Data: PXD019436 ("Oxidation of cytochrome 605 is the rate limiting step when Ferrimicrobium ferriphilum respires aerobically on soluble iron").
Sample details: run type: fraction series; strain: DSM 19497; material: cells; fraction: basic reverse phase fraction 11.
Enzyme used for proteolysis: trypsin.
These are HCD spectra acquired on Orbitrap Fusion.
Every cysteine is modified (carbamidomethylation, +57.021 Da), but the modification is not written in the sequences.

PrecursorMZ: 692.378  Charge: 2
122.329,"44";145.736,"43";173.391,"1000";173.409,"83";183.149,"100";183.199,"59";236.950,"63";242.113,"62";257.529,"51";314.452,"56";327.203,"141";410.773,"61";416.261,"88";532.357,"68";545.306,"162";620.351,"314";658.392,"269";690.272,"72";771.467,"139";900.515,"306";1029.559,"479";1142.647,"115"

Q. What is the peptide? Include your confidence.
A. SGPIEQ[Deamidated]LIEQLR
How sure: confident, 99%
Alternatives: -

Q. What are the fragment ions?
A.
mz,ion
416.261,y3
545.306,y4
658.392,y5
771.467,y6
900.515,y7
1029.559,y8
1142.647,y9
620.351,y10 2+
242.113,b3

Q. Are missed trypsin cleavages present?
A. None were missed.

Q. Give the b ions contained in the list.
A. b3.

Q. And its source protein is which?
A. N-acetylglucosaminyl-diphospho-decaprenol L-rhamnosyltransferase (wbbL2, A0A0D8FXV2), residues 14 to 25.

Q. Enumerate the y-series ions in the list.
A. y3, y4, y5, y6, y7, y8, y9 and y10.